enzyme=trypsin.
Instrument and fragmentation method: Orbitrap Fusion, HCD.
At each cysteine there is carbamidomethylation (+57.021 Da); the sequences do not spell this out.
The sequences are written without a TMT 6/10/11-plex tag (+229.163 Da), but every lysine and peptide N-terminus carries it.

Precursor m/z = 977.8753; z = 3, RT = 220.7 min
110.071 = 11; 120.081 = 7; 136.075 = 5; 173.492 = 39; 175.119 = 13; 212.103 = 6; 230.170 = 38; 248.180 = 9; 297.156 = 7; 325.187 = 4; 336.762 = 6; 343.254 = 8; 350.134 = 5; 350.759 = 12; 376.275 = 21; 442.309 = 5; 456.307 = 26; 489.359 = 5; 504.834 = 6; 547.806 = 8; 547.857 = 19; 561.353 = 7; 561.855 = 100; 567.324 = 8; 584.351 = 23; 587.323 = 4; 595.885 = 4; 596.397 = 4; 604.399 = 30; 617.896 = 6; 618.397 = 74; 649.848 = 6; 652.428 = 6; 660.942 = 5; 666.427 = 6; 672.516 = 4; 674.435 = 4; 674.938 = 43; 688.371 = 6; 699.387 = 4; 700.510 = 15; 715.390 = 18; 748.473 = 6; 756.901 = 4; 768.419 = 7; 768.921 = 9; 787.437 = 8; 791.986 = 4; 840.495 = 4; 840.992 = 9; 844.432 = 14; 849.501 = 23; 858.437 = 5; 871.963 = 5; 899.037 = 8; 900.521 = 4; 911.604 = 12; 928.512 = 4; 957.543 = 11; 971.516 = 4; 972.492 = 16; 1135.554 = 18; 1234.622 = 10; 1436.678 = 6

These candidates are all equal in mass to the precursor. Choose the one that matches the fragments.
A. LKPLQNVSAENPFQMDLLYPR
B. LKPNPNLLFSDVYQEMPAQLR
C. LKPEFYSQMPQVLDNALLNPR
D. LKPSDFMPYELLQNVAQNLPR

B = LKPNPNLLFSDVYQEMPAQLR. b and y ions matched: 4 for A, 21 for B, 4 for C and 4 for D.

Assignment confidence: near certain
Ions assigned:
imm(F)	120.08
imm(Y)	136.08
y1	175.12
internal-PN	212.10
intact tag	230.17
internal-PAQ	297.16
internal-PNL	325.19
b1	343.25
internal-FSD	350.13
b2(2+)	350.76
b4(2+)	456.31
b5(2+)	504.83
b6(2+)	561.86
y5-NH3	567.32
y5	584.35
b7(2+)	618.40
b8-NH3(2+)	666.43
a2	672.52
b8(2+)	674.94
b2	700.51
y6	715.39
b9(2+)	748.47
b10(2+)	791.99
b11-H2O(2+)	840.50
b11-NH3(2+)	840.99
y7	844.43
b11(2+)	849.50
b12(2+)	899.04
b4	911.60
y8	972.49
y9	1135.55
y10	1234.62
y12	1436.68
Apparently also in the isolation window: TVEEVLGHFGVNESTGLSLEQVK [z=3] - y1 376.28, b4 688.37, b5 787.44, b6 900.52, b7 957.54